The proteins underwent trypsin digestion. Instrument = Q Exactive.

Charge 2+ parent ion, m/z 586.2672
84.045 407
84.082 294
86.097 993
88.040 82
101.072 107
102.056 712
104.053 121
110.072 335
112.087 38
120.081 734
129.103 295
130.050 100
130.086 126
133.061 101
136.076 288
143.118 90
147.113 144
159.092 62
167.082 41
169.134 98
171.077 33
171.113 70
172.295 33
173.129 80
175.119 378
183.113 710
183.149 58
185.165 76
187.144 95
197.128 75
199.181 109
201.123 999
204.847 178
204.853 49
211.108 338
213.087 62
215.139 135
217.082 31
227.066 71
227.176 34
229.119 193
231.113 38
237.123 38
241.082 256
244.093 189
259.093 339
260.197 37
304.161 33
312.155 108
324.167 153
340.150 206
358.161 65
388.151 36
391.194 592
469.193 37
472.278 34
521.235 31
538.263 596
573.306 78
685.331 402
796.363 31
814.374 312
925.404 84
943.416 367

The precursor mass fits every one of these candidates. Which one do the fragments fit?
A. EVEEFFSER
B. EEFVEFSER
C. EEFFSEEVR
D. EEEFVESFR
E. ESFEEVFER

EVEEFFSER, candidate A. Matched ions (b and y): 9 for A, 5 for B, 2 for C, 3 for D and 3 for E.

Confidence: confident
What each peak is:
mz,ion
175.119,y1
304.161,y2
391.194,y3
538.263,y4
685.331,y5
814.374,y6
943.416,y7
229.119,b2
358.161,b3
521.235,y4-NH3
796.363,y6-H2O
925.404,y7-H2O
211.108,b2-H2O
340.150,b3-H2O
469.193,b4-H2O
102.056,a1
201.123,a2
217.082,int SE
241.082,int EE-H2O
259.093,int EE
84.045,Imm-E-H2O
112.087,Imm-R-NH3
120.081,Imm-F